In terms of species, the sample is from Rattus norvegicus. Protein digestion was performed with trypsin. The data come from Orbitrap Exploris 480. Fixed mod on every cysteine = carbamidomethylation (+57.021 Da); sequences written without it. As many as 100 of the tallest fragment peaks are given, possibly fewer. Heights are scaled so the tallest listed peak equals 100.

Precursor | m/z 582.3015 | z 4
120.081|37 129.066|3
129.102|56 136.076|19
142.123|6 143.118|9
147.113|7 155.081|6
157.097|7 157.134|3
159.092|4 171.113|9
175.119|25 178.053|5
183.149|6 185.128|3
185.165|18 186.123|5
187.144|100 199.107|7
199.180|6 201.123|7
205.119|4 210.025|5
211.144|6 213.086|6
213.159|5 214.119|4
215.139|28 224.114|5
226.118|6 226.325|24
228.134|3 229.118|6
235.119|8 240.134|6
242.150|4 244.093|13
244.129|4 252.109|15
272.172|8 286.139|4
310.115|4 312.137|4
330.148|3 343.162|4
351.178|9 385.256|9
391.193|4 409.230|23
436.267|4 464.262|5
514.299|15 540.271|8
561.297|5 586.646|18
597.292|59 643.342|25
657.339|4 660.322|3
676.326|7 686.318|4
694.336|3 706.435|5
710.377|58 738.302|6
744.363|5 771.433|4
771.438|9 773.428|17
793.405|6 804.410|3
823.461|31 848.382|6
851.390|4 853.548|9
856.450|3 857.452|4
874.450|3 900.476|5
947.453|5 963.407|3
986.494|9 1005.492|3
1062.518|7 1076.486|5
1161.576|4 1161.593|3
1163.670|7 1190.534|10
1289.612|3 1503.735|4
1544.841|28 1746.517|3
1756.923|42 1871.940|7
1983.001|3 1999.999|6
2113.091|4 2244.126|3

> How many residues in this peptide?
21 residues long.

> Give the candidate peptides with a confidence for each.
TIIDKSSEMGVENVILGMPHR [0.99]

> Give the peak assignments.
175.119 y(1), 187.144 a(2), 205.119 y(3)^2, 215.139 b(2), 286.139 int(GVE), 343.162 int(VEN), 409.230 y(3), 540.271 y(4), 597.292 y(5), 710.377 y(6), 823.461 y(7), 874.450 b(8), 1005.492 b(9), 1062.518 b(10), 1161.576 b(11), 1503.735 b(14)
Looks chimeric with: IVNHPTMLQDPDVREFLEKEELPR (5+), giving 213.159 b(2), 272.172 y(2), 385.256 y(3), 464.262 b(4), 514.299 y(4), 643.342 y(5), 771.433 y(6), 793.405 b(7), 900.476 y(7), 1544.841 y(12), 1756.923 y(14), 1871.940 y(15), 1999.999 y(16), 2113.091 y(17), 2244.126 y(18)